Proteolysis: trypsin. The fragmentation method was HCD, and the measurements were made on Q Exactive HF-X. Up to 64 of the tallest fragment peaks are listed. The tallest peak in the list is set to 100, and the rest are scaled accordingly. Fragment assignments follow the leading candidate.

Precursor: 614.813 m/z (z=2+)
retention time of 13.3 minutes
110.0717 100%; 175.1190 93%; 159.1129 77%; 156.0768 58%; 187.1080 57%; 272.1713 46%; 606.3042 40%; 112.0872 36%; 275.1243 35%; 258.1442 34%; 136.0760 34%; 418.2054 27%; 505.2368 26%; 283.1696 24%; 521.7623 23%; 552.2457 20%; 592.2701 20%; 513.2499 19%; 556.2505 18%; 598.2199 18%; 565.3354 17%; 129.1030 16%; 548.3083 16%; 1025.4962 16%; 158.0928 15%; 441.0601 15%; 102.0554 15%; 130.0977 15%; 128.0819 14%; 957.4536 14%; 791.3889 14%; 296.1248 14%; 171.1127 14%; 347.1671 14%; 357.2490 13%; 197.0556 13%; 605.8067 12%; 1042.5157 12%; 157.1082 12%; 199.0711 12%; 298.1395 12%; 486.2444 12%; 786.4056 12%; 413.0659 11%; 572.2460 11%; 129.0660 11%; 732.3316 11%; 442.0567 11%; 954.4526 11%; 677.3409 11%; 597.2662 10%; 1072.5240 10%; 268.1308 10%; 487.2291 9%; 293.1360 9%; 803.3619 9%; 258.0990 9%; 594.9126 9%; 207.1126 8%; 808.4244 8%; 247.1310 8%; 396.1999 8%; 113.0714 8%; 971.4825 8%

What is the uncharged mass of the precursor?
The neutral mass is 1227.611 Da, from (m/z − 1.00728) × 2.

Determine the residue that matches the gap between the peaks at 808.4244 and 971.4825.
Here the gap is 163.0581, a match for tyrosine (Y) with its residue mass of 163.0633.

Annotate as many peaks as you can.
175.1190 [y1 +R], 272.1713 [y2 +P], 565.3354 [y4 +HR], 808.4244 [y6 +NE], 971.4825 [y7 +Y], 486.2444 [y7²⁺], 1042.5157 [y8 +A], 521.7623 [y8²⁺], 187.1080 [b2 +SV], 258.1442 [b3 +A], 957.4536 [b8], 157.1082 [y1-H2O], 158.0928 [y1-NH3], 548.3083 [y4-NH3], 677.3409 [y5-NH3], 791.3889 [y6-NH3], 396.1999 [y6-NH3²⁺], 954.4526 [y7-NH3], 1025.4962 [y8-NH3], 513.2499 [y8-NH3²⁺], 159.1129 [a2], 605.8067 [parent-H2O²⁺], 606.3042 [parent-NH3²⁺], 171.1127 [internal-VA], 102.0554 [imm(E)], 110.0717 [imm(H)], 112.0872 [imm(R-NH3)], 136.0760 [imm(Y)]

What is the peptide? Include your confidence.
SVAYNEHRPR
Reliability: confident

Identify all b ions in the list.
b2, b3 and b8.

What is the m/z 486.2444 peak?
m/z 486.2444 represents y7²⁺, namely the last 7 residues (YNEHRPR), charge 2+.